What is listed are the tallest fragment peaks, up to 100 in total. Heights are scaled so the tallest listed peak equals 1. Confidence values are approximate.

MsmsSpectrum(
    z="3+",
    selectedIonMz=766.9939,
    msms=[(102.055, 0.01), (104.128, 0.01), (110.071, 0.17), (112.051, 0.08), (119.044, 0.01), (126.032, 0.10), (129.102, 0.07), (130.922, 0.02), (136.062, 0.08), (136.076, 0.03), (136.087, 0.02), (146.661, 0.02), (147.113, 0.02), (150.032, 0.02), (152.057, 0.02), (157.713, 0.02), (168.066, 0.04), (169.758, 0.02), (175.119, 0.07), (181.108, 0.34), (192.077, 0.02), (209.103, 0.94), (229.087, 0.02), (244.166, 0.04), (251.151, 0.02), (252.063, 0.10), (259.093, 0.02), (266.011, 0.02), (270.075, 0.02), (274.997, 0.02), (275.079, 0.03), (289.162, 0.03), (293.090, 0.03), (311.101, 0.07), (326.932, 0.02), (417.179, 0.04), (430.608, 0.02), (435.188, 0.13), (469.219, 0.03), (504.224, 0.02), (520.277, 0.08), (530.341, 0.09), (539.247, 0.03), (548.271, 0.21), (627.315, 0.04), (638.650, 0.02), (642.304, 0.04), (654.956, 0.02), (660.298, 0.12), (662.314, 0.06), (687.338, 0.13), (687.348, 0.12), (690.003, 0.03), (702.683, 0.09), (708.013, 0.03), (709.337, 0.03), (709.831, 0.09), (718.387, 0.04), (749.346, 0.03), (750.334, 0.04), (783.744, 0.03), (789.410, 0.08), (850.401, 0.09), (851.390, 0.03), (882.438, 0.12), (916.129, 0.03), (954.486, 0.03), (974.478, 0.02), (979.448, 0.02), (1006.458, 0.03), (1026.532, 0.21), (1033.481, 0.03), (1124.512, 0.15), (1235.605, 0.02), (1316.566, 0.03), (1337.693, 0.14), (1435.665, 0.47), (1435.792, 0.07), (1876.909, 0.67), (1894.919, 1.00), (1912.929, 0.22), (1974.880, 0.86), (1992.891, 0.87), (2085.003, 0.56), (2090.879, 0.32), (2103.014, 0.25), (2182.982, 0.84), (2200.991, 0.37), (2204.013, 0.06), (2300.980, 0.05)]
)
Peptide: HAPPFHYSS[Phospho]APNS[Phospho]TDKLNR (prob. 0.55); alternatively HAPPFHYSS[Phospho]APNST[Phospho]DKLNR (prob. 0.30); alternatively HAPPFHYS[Phospho]SAPNS[Phospho]TDKLNR (prob. 0.10); alternatively HAPPFHYS[Phospho]SAPNST[Phospho]DKLNR (prob. 0.05)
Same sequence; the site is what is uncertain.
Fragment annotation under the best match: b2 at 209.103 | y17-H3PO4 at 1992.891 | a2 at 181.108 | y17 at 2090.879 | y9-H3PO4 at 1026.532 | imm H at 110.071 | y9 at 1124.512 | b6 at 687.338 | y4 at 530.341 | b7 at 850.401 | y1 at 175.119 | internal-PPFHY at 642.304 | b9-H3PO4 at 1006.458 | b10-H3PO4++ at 539.247 | imm Y at 136.076 | y2 at 289.162 | b8++ at 469.219

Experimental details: Taxonomy: Exaiptasia diaphana. Sample conditions: material: whole anemones; extract: TiO2 phosphopeptide enrichment after high pH fractionation. Enzymatic digestion was performed using trypsin. The peak lists were processed by MaxQuant, which moves fragments of known charge to their 1+ m/z.